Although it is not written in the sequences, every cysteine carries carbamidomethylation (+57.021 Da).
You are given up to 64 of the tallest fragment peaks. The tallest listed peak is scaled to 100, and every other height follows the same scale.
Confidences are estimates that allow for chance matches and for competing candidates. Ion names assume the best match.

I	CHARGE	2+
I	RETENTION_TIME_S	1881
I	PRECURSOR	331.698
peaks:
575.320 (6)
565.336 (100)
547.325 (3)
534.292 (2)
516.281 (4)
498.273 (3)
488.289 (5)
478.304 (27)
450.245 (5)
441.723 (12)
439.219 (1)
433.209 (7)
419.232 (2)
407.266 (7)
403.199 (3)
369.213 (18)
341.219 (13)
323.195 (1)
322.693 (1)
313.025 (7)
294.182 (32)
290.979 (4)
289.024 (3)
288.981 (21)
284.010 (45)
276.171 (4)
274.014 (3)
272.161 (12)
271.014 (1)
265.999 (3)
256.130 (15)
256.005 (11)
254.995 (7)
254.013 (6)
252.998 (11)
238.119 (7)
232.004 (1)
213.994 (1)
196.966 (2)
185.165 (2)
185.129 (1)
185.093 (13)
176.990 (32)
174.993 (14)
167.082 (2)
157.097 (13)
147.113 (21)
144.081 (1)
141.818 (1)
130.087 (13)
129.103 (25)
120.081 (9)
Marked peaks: {"immonium F": 120.081, "y1-H2O": 129.103, "y1-NH3": 130.087, "y1": 147.113, "a2": 157.097, "b2-H2O": 167.082, "b2": 185.093, "internal AI": 185.129, "b3-H2O": 238.119, "b3": 256.130, "internal SAI": 272.161, "y2-H2O": 276.171, "y2": 294.182, "precursor-H2O^2": 322.693, "a4": 341.219, "b4": 369.213, "y3": 407.266, "internal SAIF": 419.232, "y4": 478.304, "a5": 488.289, "b5-H2O": 498.273, "b5": 516.281, "y5-H2O": 547.325, "y5": 565.336}
Proposed peptide: PSAIFK
Confidence: 0.99
Close rivals: -
Modified residues: none | Calculated mass: 661.3799 Da | Explained intensity: 62% | Taxon: Homo sapiens | Neutral mass: 661.381 Da | Order not shown by the fragments: none

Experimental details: The sample is from Homo sapiens. Protease for the digest: trypsin. Spectra were acquired by HCD fragmentation.